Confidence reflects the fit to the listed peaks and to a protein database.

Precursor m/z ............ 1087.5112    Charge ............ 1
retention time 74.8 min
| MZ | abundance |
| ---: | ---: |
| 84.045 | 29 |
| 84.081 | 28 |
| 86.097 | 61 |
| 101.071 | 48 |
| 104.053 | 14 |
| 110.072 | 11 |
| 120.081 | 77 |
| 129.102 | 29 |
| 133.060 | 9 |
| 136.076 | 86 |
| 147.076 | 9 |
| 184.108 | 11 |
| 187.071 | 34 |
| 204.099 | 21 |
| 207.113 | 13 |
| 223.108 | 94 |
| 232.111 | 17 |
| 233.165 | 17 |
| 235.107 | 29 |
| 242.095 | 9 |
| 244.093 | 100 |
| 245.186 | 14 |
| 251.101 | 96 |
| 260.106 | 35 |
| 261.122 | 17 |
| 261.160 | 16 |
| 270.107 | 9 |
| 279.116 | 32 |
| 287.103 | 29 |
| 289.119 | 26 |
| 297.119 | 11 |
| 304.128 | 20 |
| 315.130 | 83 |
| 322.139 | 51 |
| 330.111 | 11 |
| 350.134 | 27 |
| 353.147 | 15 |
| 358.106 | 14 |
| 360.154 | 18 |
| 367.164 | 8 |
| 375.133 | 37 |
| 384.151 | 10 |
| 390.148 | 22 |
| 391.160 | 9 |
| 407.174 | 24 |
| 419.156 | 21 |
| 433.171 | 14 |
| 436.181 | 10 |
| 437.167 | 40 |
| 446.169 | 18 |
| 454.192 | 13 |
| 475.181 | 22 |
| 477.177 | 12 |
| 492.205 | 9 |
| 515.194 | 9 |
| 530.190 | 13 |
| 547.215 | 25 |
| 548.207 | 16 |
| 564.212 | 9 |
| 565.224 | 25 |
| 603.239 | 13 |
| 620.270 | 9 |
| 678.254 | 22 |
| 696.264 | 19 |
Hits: {"SYADQMFLL": 0.99}
Modified residues: none; Monoisotopic mass: 1086.5056 Da; Share of listed intensity explained: 54%; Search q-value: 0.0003; Protein: Short transient receptor potential channel 4-associated protein (TRPC4AP, Q8TEL6); Precursor neutral mass: 1086.504 Da; Order not fixed by the main ion series: S1-Y2
Peak labels: [(251.101, "b2"), (223.108, "a2"), (136.076, "immonium Y"), (315.130, "internal-ADQ"), (120.081, "immonium F"), (86.097, "immonium L/I"), (322.139, "b3"), (101.071, "immonium Q"), (437.167, "b4"), (375.133, "internal-DQM"), (84.045, "immonium Q-17"), (350.134, "internal-YAD"), (547.215, "b5-18"), (565.224, "b5"), (407.174, "internal-QMF"), (678.254, "b6-18"), (419.156, "b4-18"), (696.264, "b6"), (446.169, "internal-ADQM"), (104.053, "immonium M"), (245.186, "y2")]

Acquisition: Sample species: Homo sapiens. The experiment did not involve protease digestion of the sample. Analysis was carried out on Q Exactive.